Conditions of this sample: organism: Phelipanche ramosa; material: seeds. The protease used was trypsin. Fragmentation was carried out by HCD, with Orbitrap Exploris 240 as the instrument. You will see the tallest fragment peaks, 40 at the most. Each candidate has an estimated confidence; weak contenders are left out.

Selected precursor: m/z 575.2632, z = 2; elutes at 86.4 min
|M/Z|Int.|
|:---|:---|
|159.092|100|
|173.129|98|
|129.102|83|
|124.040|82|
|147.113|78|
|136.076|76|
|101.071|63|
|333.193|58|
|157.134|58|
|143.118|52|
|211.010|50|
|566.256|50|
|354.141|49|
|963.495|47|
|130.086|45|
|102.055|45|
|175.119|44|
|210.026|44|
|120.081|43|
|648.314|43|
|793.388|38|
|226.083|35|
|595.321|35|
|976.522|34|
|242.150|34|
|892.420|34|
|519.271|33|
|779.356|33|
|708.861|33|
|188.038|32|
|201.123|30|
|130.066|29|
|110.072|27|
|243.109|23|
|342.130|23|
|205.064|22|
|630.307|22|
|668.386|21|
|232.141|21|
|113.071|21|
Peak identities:
ion	m/z
y1	147.113
y2	333.193
y3	519.271
y4	648.314
y5	779.356
b2	243.109
y1-H2O	129.102
y1-NH3	130.086
y4-H2O	630.307
b2-NH3	226.083
b3-NH3	354.141
a1	101.071
p-H2O 2+	566.256
immonium E	102.055
immonium W	159.092
ID: QNQMEWWK, 99%
PTMs: none
Formula: C52H72N14O14S
Calculated monoisotopic mass: 1148.5073 Da
Error: +3.9 ppm
Bond coverage: 6 of 7
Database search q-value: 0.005
Precursor neutral mass: 1148.512 Da
Order not fixed by the main ion series: Q1-N2